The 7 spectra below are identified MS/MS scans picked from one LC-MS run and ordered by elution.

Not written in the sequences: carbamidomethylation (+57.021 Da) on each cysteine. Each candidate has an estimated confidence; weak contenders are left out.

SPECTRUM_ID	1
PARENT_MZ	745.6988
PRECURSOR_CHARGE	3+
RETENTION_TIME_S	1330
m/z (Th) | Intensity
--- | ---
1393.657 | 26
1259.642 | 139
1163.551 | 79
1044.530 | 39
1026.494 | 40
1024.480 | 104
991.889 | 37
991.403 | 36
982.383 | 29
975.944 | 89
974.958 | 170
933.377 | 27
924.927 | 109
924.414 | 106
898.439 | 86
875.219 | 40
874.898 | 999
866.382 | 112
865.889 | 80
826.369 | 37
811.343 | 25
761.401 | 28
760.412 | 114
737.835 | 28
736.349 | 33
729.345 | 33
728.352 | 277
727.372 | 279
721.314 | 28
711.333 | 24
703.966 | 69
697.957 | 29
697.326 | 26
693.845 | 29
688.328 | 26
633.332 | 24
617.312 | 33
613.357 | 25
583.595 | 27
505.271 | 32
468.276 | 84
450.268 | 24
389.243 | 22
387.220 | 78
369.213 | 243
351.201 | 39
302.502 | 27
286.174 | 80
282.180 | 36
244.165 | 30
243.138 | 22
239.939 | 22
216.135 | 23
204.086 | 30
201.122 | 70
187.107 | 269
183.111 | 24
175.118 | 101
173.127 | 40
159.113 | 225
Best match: SVVTVPEETEHQHQQQTTR as its M+1 isotope (99%)
Formula: C92H148N30O35
Interpreted peaks: {"a2": 159.113, "int(VT-CO)": 173.127, "y1": 175.118, "int(VT-H2O)": 183.111, "b2": 187.107, "int(VT)": 201.122, "b3": 286.174, "b4-H2O": 369.213, "b4": 387.220, "b5-H2O": 468.276, "y4": 505.271, "y5": 633.332, "y11-H2O(2+)": 688.328, "y11(2+)": 697.326, "b13-H2O(2+)": 728.352, "y6": 761.401, "y13(2+)": 826.369, "y14-H2O(2+)": 865.889, "y14-NH3(2+)": 866.382, "y14(2+)": 874.898, "y7": 898.439, "y15(2+)": 924.414, "y16(2+)": 974.958, "y17(2+)": 1024.480, "y8": 1026.494, "y9": 1163.551, "y11": 1393.657}

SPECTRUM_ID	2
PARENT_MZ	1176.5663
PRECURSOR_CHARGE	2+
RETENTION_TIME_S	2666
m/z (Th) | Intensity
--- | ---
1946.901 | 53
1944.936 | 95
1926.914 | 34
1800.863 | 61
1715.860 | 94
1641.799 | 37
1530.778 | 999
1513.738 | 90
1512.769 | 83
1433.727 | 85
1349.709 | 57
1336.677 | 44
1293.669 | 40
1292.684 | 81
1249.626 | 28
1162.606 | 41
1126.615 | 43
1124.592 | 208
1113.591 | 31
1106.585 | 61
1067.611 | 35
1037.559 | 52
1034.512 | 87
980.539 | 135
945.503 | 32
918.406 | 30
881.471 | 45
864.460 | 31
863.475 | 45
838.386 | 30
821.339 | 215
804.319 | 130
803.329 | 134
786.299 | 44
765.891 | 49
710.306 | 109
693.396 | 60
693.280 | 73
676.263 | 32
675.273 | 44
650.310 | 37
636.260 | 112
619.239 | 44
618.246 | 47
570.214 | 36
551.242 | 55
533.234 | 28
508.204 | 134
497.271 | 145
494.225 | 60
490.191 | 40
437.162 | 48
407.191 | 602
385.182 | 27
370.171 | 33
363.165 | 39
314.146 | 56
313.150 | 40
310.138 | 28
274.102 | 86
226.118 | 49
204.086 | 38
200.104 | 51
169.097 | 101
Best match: SGEYAQGQPPSSKPVSTVGSPAGY as its M+1 isotope (99%)
Formula: C102H155N27O37
Interpreted peaks: {"int(PA)": 169.097, "int(AQ)": 200.104, "int(QP)": 226.118, "b3": 274.102, "y3": 310.138, "int(GSPA)": 313.150, "int(QGQ)": 314.146, "int(YAQ)": 363.165, "int(AQGQ)": 385.182, "y4": 407.191, "b4": 437.162, "b5-H2O": 490.191, "y5": 494.225, "int(PPSSK)": 497.271, "b5": 508.204, "y6-H2O": 533.234, "y6": 551.242, "b6-H2O": 618.246, "b6-NH3": 619.239, "b6": 636.260, "y7": 650.310, "b7-H2O": 675.273, "b7-NH3": 676.263, "b7": 693.280, "y16(2+)": 765.891, "b8-H2O": 803.329, "b8-NH3": 804.319, "b8": 821.339, "y9": 838.386, "b9": 918.406, "y11": 1034.512, "y12": 1162.606, "y13": 1249.626, "y14": 1336.677, "y15": 1433.727, "y16-H2O": 1512.769, "b15": 1513.738, "y16": 1530.778, "y17-NH3": 1641.799, "y18": 1715.860, "b18": 1800.863, "b20-H2O": 1926.914, "b20": 1944.936}

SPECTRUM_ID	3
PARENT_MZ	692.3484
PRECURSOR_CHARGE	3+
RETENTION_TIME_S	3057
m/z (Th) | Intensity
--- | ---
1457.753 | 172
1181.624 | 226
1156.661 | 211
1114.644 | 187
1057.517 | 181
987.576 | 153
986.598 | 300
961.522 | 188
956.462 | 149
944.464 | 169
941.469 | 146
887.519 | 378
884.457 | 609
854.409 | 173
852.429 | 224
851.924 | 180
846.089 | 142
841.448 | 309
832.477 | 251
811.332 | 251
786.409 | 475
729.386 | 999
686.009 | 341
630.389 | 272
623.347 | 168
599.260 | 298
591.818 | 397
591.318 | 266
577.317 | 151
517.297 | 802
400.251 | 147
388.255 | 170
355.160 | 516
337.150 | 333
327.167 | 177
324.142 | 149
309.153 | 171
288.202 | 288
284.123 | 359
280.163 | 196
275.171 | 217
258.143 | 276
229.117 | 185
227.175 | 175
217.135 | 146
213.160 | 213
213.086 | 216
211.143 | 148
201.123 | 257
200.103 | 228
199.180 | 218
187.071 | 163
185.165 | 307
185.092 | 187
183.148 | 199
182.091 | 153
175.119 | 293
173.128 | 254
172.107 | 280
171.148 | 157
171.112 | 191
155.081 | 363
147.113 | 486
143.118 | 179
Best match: QATAMNPDMQVEKIEIQK as its M+1 isotope (99%)
Formula: C87H148N24O30S2
Interpreted peaks: {"y1": 147.113, "a2": 172.107, "b2-H2O": 182.091, "int(PD-CO)": 185.092, "b2": 200.103, "int(VE-CO)": 201.123, "int(PD)": 213.086, "int(VE)": 229.117, "y2-NH3": 258.143, "y2": 275.171, "b3-NH3": 284.123, "b4-NH3": 355.160, "y3": 388.255, "y4": 517.297, "b6-H2O": 599.260, "y10(2+)": 623.347, "precursor-H2O(3+)": 686.009, "y12(2+)": 729.386, "y13(2+)": 786.409, "b8-H2O": 811.332, "y14(2+)": 851.924, "y14(2+) iso1": 852.429, "y7": 887.519, "y9": 1114.644, "y12": 1457.753}

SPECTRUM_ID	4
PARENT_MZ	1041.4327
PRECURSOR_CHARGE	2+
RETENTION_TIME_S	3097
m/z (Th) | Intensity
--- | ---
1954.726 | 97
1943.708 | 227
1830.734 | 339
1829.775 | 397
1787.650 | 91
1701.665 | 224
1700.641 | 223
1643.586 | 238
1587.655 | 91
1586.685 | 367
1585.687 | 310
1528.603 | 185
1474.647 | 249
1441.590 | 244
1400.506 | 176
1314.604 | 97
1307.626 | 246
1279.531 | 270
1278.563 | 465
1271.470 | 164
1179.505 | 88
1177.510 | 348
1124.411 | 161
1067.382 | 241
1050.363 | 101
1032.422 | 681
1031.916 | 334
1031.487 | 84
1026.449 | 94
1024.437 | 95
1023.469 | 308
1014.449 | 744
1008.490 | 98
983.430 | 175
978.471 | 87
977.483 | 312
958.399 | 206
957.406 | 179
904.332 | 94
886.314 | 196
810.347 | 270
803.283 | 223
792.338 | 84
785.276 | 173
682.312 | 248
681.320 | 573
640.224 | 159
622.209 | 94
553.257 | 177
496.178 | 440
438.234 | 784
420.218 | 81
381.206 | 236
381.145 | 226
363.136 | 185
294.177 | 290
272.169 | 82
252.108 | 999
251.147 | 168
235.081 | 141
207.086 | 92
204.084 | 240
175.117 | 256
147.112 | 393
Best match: HNEDGSYTYGFEGADGSFK as its M+1 isotope (99%)
Formula: C91H121N23O34
Interpreted peaks: {"y1": 147.112, "b2-NH3": 235.081, "b2": 252.108, "y2": 294.177, "b3-H2O": 363.136, "b3": 381.145, "y3": 381.206, "y4-H2O": 420.218, "y4": 438.234, "b4": 496.178, "y5": 553.257, "b6": 640.224, "y7": 681.320, "b7-H2O": 785.276, "y8-H2O": 792.338, "b7": 803.283, "y8": 810.347, "b8": 904.332, "y10": 1014.449, "precursor-H2O(2+)": 1031.916, "precursor-NH3(2+)": 1032.422, "b9-NH3": 1050.363, "b10": 1124.411, "y11": 1177.510, "y12": 1278.563, "b14": 1528.603, "y15": 1585.687, "y15 iso1": 1586.685, "b16": 1700.641, "b17": 1787.650, "y17": 1829.775}

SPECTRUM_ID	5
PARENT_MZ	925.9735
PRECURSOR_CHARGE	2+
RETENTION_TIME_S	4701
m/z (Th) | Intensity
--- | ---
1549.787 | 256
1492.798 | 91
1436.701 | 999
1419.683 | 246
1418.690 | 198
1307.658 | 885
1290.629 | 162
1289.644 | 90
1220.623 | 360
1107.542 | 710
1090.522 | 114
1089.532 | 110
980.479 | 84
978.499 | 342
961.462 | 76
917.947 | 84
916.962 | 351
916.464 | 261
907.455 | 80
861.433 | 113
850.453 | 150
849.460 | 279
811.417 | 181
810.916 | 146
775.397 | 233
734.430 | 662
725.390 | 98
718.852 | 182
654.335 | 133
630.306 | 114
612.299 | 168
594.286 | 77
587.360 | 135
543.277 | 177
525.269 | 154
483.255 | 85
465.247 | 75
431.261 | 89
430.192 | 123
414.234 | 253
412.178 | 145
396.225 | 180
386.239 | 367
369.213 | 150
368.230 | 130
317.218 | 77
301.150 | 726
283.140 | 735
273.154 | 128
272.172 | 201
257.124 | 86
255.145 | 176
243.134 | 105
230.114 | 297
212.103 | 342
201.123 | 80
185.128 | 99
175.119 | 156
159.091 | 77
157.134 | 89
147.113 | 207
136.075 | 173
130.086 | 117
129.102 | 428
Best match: AGTAIESIEEDFRNGLK as its M+1 isotope (99%)
Formula: C79H128N22O29
Interpreted peaks: {"y1-H2O": 129.102, "y1-NH3": 130.086, "y1": 147.113, "int(AI-CO)": 157.134, "int(AI)": 185.128, "int(SI)": 201.123, "b3-H2O": 212.103, "b3": 230.114, "int(IE)": 243.134, "a4": 273.154, "b4-H2O": 283.140, "b4": 301.150, "y3": 317.218, "a5": 386.239, "b5-H2O": 396.225, "b5": 414.234, "y4": 431.261, "b6-H2O": 525.269, "b6": 543.277, "y5": 587.360, "b7-H2O": 612.299, "b7": 630.306, "y11(2+)": 654.335, "y12(2+)": 718.852, "b8-H2O": 725.390, "y6": 734.430, "y13(2+)": 775.397, "y14(2+)": 810.916, "y14(2+) iso1": 811.417, "y7": 849.460, "y15(2+)": 861.433, "precursor-H2O(2+)": 916.464, "precursor-NH3(2+)": 916.962, "y8": 978.499, "y9-H2O": 1089.532, "y9-NH3": 1090.522, "y9": 1107.542, "y10": 1220.623, "y11-H2O": 1289.644, "y11-NH3": 1290.629, "y11": 1307.658, "y12-H2O": 1418.690, "b13": 1419.683, "y12": 1436.701, "y13": 1549.787}

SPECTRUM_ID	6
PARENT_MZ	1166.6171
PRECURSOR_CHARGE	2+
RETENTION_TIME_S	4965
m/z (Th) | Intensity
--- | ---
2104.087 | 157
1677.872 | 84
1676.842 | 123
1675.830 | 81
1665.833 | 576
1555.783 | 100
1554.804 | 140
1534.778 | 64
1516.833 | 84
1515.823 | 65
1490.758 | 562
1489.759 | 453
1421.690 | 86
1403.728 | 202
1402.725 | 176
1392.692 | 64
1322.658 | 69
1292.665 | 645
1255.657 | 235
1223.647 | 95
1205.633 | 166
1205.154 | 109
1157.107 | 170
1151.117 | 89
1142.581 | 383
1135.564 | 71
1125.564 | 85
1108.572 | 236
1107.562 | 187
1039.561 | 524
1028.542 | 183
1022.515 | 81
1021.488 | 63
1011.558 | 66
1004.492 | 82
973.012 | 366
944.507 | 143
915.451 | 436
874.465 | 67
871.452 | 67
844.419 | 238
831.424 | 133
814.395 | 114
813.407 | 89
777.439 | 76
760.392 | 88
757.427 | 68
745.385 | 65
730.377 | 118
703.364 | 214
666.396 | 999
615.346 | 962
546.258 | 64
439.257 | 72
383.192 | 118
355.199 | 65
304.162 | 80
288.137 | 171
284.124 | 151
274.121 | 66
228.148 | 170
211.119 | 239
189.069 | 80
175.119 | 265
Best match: ARPLLDMLEPSPYAPISAFSR as its M+1 isotope (90%)
Formula: C106H167N27O30S
Interpreted peaks: {"y1": 175.119, "b2-NH3": 211.119, "b2": 228.148, "int(PLLD)": 439.257, "b6": 666.396, "y7-NH3": 760.392, "b16-NH3(2+)": 874.465, "b9": 1039.561, "y10": 1108.572, "precursor-H2O(2+)": 1157.107, "b11-H2O": 1205.633, "b11": 1223.647, "y12": 1292.665, "y13": 1421.690, "y14": 1534.778, "b14": 1554.804, "y15": 1665.833, "y19": 2104.087}

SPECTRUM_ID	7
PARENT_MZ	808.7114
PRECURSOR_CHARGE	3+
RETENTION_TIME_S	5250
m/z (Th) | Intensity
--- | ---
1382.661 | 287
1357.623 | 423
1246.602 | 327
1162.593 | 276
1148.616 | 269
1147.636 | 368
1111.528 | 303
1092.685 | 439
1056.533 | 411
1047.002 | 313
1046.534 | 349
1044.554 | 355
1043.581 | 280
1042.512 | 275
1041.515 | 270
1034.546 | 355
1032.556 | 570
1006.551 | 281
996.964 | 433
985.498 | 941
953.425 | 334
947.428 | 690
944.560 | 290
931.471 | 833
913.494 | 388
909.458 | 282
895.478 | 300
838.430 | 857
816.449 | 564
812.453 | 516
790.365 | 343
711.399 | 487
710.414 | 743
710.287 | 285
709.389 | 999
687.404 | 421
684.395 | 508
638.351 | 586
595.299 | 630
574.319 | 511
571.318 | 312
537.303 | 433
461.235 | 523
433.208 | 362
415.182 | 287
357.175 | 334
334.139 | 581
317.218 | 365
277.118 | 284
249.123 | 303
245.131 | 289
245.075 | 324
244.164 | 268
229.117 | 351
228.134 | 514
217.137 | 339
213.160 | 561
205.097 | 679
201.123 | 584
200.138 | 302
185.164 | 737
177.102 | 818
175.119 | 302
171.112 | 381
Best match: GIEDLDFYIGDEAFEATGYAVK as its M+1 isotope (99%)
Formula: C111H159N23O38
Interpreted peaks: {"b2": 171.112, "y3": 317.218, "b4": 415.182, "y5": 537.303, "y6": 638.351, "y7": 709.389, "b7": 790.365, "y8": 838.430, "b8": 953.425, "y9": 985.498, "y10": 1056.533, "y13": 1357.623}

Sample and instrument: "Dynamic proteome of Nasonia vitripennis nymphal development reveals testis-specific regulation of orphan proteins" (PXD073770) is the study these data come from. The material is from Nasonia vitripennis. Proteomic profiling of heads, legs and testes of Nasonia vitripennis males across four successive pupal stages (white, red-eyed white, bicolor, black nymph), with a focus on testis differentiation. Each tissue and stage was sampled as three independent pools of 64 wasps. The digest was prepared with trypsin. The instrument used was Q Exactive HF.